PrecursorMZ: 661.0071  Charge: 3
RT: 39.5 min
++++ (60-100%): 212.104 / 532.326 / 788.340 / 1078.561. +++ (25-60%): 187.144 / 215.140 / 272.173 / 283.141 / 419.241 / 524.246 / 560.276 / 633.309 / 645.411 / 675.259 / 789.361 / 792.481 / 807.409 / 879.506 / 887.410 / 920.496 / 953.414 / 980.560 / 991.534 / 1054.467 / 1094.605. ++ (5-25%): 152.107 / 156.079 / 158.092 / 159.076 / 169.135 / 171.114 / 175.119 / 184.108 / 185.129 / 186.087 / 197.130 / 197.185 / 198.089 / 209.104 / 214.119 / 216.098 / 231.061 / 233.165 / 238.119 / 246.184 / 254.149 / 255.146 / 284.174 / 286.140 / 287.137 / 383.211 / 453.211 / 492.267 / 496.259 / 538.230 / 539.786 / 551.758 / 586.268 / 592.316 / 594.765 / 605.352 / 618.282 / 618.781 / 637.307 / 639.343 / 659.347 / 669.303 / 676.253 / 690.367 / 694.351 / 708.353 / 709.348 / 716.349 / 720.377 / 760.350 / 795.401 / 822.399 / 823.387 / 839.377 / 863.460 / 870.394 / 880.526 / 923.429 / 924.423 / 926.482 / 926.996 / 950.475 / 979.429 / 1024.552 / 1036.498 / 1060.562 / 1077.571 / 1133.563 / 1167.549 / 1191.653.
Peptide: DDDKSNIVNTSFLLFPR (99%)
Elemental formula: C88H137N23O29 | Intensity explained: 33% | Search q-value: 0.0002 | Observed mass: 1979.999 Da | Stretches of unproven order: D3-N6
Fragment annotation: y1 at 175.119, y2 at 272.173, y3 at 419.241, y4 at 532.326, y5 at 645.411, y6 at 792.481, y7 at 879.506, y8 at 980.560, y9 at 1094.605, b2 at 231.061, b6 at 675.259, b7 at 788.340, b8 at 887.410, b10 2+ at 551.758, y1-NH3 at 158.092, y2-NH3 at 255.146, y9-NH3 at 1077.571, b8-NH3 at 870.394, b11-H2O 2+ at 586.268, b13-H2O 2+ at 716.349, a7 at 760.350

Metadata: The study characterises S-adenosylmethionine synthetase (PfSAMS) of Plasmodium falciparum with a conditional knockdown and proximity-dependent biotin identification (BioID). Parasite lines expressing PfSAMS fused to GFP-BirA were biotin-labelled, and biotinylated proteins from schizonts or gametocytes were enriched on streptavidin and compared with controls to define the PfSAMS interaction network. Recorded for this sample: organism: Plasmodium falciparum; strain: NF54; extract: streptavidin pull-down of biotinylated proteins; method: nanoLC-MS/MS Orbitrap Exploris 480 DDA positive mode. The protease used was trypsin. Fragmentation used: HCD.